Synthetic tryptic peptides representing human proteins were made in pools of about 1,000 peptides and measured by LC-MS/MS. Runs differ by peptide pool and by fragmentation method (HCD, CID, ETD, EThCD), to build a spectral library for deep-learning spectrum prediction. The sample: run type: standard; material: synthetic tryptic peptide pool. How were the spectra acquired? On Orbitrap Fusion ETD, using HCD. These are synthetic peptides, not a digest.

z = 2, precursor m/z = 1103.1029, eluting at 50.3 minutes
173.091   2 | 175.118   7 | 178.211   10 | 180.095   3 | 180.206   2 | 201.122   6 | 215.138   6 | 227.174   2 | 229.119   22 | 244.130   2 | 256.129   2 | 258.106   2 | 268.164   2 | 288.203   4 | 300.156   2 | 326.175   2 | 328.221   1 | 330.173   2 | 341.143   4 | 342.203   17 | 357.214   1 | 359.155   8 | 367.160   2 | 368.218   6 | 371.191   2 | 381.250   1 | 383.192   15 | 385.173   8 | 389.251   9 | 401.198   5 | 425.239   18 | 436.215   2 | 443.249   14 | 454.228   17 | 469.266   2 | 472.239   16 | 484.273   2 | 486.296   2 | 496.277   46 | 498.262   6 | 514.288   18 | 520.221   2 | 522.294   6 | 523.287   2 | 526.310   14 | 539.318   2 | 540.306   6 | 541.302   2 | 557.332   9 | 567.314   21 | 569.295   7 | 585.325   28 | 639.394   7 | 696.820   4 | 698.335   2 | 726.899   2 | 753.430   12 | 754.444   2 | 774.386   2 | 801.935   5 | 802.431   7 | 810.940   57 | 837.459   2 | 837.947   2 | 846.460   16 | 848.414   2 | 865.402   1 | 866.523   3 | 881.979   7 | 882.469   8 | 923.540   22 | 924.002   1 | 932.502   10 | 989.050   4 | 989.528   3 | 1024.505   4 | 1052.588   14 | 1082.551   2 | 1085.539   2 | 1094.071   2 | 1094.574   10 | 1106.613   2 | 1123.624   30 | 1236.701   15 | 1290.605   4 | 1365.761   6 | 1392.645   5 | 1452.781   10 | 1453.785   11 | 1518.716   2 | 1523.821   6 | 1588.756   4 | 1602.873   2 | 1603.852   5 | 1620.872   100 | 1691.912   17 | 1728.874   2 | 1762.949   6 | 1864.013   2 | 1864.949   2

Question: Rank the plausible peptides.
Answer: DLLTAAPASEIAEGLNLHTIR [99%]

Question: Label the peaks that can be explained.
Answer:
1620.872  y15
810.940  y15++
496.277  b5-H2O
1123.624  y10
585.325  b6
923.540  y8
229.119  b2
567.314  b6-H2O
514.288  b5
425.239  b4-H2O
1691.912  y16
342.203  b3
846.460  y16++
1236.701  y11
1052.588  y9
526.310  y4
443.249  b4
932.502  y18++
557.332  a6
389.251  y3
385.173  int(PASE)
882.469  y17++ isotope
175.118  y1
881.979  y17++
569.295  int(PASEIA)
802.431  y15-NH3++
639.394  y5
215.138  int(LT)
1365.761  y12
1762.949  y17
201.122  a2
1523.821  y14
498.262  int(PASEI)
1603.852  y15-NH3
801.935  y15-H2O++
401.198  int(ASEI)
288.203  y2
989.050  y19++
866.523  y7
486.296  a5
227.174  int(LL)
173.091  int(TA)
837.947  y16-NH3++
256.129  int(PAS)
244.130  int(TAA)
371.191  int(IAEG)
300.156  int(EGL)
837.459  y16-H2O++
1602.873  y15-H2O
258.106  int(AEG)
726.899  y13++
328.221  int(LLT)
357.214  int(LTAA)

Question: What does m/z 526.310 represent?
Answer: Ion: y4. m/z: 526.310. Corresponds to the last 4 residues (HTIR), charge 1+.

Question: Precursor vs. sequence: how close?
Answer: Expected m/z 1103.0973; deviation +5.1 ppm.

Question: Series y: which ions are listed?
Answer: y1, y2, y3, y4, y5, y7, y8, y9, y10, y11, y12, y13, y14, y15, y16, y17, y18 and y19.

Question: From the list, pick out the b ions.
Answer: b2, b3, b4, b5 and b6.